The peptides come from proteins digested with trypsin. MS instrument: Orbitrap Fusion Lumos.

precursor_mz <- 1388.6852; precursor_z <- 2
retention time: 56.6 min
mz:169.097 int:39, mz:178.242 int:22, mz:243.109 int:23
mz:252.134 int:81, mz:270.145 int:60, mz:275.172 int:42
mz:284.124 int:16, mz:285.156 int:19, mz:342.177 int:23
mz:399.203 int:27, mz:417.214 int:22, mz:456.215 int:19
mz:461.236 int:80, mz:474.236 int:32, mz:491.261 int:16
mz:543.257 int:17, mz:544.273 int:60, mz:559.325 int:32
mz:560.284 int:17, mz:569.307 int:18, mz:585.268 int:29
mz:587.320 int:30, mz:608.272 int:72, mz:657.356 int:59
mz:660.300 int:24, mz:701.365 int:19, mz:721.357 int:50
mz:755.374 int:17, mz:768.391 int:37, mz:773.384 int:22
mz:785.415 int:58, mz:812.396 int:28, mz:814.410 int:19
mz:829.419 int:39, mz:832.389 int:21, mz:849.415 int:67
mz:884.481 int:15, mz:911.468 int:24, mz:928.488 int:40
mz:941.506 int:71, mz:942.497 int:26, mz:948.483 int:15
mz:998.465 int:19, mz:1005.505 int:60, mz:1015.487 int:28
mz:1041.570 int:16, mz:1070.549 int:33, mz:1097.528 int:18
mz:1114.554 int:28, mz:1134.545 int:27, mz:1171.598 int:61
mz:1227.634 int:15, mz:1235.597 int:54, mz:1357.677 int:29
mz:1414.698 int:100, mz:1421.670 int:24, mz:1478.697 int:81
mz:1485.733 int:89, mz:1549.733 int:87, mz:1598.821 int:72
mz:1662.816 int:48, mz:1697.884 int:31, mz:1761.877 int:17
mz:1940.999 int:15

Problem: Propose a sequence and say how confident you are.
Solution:
- GEPATFGLNQVIAGWTEGVQLM[Oxidation]GEGAK (confidence 99%)

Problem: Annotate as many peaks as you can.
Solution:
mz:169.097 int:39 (internal PA), mz:178.242 int:22 (n/a), mz:243.109 int:23 (internal NQ)
mz:252.134 int:81 (internal PAT-H2O), mz:270.145 int:60 (internal PAT), mz:275.172 int:42 (y3)
mz:284.124 int:16 (b3), mz:285.156 int:19 (internal GLN), mz:342.177 int:23 (internal NQV)
mz:399.203 int:27 (n/a), mz:417.214 int:22 (internal PATF), mz:456.215 int:19 (b5)
mz:461.236 int:80 (y5), mz:474.236 int:32 (internal PATFG), mz:491.261 int:16 (n/a)
mz:543.257 int:17 (n/a), mz:544.273 int:60 (y6-CH4SO), mz:559.325 int:32 (n/a)
mz:560.284 int:17 (n/a), mz:569.307 int:18 (n/a), mz:585.268 int:29 (b6-H2O)
mz:587.320 int:30 (internal PATFGL), mz:608.272 int:72 (y6), mz:657.356 int:59 (y7-CH4SO)
mz:660.300 int:24 (b7), mz:701.365 int:19 (n/a), mz:721.357 int:50 (y7)
mz:755.374 int:17 (b8-H2O), mz:768.391 int:37 (n/a), mz:773.384 int:22 (b8)
mz:785.415 int:58 (y8-CH4SO), mz:812.396 int:28 (n/a), mz:814.410 int:19 (n/a)
mz:829.419 int:39 (n/a), mz:832.389 int:21 (y8-NH3), mz:849.415 int:67 (y8)
mz:884.481 int:15 (y9-CH4SO), mz:911.468 int:24 (n/a), mz:928.488 int:40 (n/a)
mz:941.506 int:71 (y10-CH4SO), mz:942.497 int:26 (n/a), mz:948.483 int:15 (y9)
mz:998.465 int:19 (b10-NH3), mz:1005.505 int:60 (y10), mz:1015.487 int:28 (b10)
mz:1041.570 int:16 (n/a), mz:1070.549 int:33 (y11-CH4SO), mz:1097.528 int:18 (b11-NH3)
mz:1114.554 int:28 (b11), mz:1134.545 int:27 (y11), mz:1171.598 int:61 (y12-CH4SO)
mz:1227.634 int:15 (b12), mz:1235.597 int:54 (y12), mz:1357.677 int:29 (y13-CH4SO)
mz:1414.698 int:100 (y14-CH4SO), mz:1421.670 int:24 (y13), mz:1478.697 int:81 (y14)
mz:1485.733 int:89 (y15-CH4SO), mz:1549.733 int:87 (y15), mz:1598.821 int:72 (y16-CH4SO)
mz:1662.816 int:48 (y16), mz:1697.884 int:31 (y17-CH4SO), mz:1761.877 int:17 (y17)
mz:1940.999 int:15 (n/a)

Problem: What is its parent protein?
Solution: Peptidyl-prolyl cis-trans isomerase (CTM58_07760, A0A2M8TVL6), residues 139 to 165; the same sequence is also encoded elsewhere (other genes: 4).

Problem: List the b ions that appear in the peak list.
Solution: b3, b5, b7, b8, b10, b11 and b12.

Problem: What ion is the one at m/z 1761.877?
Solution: m/z 1761.877 represents y17, namely the last 17 residues (VIAGWTEGVQLMGEGAK), charge 1+.

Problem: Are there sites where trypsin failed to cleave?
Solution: Missed cleavages: none.